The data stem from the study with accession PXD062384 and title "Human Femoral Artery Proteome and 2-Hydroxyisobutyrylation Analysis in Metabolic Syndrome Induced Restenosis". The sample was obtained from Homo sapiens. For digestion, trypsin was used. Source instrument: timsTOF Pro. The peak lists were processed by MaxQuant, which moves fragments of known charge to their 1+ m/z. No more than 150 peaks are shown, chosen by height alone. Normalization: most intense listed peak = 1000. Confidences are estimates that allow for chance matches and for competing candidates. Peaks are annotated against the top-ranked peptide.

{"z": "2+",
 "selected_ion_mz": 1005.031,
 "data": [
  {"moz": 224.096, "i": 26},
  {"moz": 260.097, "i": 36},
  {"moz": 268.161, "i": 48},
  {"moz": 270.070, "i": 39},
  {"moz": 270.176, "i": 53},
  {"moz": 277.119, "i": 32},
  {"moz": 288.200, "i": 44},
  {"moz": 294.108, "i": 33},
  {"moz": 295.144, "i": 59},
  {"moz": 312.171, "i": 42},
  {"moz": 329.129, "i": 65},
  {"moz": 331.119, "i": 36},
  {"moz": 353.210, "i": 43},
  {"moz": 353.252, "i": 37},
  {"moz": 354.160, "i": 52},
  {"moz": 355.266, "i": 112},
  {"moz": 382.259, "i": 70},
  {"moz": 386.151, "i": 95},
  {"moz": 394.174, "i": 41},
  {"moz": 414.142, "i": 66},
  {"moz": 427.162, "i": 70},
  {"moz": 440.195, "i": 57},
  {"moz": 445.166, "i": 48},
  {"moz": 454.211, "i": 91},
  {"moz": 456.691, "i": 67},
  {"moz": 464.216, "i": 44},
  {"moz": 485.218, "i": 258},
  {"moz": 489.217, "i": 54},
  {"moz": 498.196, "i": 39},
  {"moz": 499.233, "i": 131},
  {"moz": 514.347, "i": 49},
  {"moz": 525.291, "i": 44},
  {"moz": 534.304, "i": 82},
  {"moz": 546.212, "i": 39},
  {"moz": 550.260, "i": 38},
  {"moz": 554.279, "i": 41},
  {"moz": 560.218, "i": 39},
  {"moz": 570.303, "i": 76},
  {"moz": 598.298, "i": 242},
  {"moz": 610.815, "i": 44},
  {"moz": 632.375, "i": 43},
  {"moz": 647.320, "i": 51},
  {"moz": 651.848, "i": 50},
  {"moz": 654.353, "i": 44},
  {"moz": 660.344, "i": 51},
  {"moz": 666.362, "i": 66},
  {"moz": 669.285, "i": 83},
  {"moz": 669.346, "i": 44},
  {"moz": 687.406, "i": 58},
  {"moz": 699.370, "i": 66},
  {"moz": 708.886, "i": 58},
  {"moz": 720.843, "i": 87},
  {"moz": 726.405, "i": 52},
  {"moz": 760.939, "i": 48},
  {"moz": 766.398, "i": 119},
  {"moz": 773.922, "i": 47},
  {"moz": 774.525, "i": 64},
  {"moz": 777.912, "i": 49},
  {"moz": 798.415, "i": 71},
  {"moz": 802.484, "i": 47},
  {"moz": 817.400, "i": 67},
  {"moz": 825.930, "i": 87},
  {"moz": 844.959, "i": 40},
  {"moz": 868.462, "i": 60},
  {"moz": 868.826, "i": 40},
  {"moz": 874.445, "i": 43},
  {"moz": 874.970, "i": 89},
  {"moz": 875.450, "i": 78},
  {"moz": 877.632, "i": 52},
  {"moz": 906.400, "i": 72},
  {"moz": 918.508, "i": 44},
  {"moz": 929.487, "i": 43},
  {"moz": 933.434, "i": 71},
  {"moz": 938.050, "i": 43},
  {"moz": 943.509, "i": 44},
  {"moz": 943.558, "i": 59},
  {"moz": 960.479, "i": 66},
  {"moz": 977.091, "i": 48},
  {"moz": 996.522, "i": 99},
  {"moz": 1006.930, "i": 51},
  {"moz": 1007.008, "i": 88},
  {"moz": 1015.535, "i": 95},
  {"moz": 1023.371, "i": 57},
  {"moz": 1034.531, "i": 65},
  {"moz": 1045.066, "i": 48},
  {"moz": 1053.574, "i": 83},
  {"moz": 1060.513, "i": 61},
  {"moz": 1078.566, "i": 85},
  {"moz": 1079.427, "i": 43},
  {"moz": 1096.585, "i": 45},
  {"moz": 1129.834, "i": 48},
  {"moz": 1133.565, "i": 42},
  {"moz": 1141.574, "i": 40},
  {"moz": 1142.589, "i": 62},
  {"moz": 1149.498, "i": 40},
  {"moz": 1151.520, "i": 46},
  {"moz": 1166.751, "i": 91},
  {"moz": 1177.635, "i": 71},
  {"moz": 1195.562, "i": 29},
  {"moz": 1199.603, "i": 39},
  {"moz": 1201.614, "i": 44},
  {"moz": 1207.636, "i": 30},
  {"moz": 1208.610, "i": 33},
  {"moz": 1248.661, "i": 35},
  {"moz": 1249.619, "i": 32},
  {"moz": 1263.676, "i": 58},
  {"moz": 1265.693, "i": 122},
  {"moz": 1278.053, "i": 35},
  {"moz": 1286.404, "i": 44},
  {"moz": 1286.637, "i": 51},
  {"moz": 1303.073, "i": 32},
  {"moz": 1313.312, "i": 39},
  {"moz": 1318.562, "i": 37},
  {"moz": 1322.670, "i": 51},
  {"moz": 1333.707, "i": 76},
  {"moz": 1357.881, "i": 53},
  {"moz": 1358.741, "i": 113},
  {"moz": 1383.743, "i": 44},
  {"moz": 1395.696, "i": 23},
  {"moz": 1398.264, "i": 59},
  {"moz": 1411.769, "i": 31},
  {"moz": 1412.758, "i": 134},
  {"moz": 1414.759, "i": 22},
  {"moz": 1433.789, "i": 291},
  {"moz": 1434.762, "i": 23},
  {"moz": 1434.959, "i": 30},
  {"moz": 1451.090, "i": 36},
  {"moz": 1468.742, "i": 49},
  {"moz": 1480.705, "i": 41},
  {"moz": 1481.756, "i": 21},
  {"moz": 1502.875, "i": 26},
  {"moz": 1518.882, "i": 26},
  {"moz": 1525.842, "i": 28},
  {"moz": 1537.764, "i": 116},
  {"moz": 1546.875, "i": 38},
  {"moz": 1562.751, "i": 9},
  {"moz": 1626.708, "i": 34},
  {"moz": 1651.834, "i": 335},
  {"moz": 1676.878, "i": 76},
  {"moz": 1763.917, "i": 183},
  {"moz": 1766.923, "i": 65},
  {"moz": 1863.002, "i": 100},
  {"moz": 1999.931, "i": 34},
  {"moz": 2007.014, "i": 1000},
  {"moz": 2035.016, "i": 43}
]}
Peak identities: b5 (485.22), b6 (598.30), b17 (1763.92), b18 (1863.00), prec-NH3++ (996.52), b4 (386.15), b16++ (825.93), b10 (1060.51), y8 (687.41), b12 (1322.67), y12 (1201.61), b14 (1480.71), b11-H2O (1141.57), y14 (1411.77)
Proposed peptide: GC(cam)PAVLPIDHVYGTLGIVGA - fairly high
PTMs: carbamidomethylation on C2
Molecular formula: C91H145N23O26S
Theoretical neutral mass: 2008.0452 Da
Intensity explained: 14%
Bonds covered: 10 of 19
Organism: Homo sapiens
Precursor neutral mass: 2008.047 Da
Stretches of unproven order: G1-A4, P7-I8, D9-H10, V11-Y12, G13-T14, L15-G16, G19-A20